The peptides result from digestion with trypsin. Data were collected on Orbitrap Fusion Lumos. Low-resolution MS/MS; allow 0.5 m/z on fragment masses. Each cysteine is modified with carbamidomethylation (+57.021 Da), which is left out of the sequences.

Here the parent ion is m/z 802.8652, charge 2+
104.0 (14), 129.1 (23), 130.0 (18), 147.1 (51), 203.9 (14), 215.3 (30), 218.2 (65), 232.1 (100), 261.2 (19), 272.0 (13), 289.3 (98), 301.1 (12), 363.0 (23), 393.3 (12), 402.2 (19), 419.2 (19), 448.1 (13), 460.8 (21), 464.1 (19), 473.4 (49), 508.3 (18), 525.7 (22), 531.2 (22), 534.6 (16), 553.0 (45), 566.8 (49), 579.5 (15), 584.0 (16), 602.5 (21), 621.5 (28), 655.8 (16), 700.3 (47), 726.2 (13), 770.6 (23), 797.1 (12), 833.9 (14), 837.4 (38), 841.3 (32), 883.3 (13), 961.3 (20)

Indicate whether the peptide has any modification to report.
Yes, specifically oxidation on M6.

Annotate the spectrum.
147.1 [y1], 218.2 [y2], 289.3 [y3], 402.2 [y4], 473.4 [y5], 700.3 [y7], 837.4 [y8], 419.2 [y8^2+], 232.1 [b2], 363.0 [b3], 566.8 [b9^2+], 129.1 [y1-H2O], 203.9 [a2], 464.1 [a4], 104.0 [imm M]

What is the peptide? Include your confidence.
ACMEEM(ox)HQVAIAAK, probable; else ACM(ox)EEMHQVAIAAK, unlikely
Localization is not certain.

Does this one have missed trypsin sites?
None.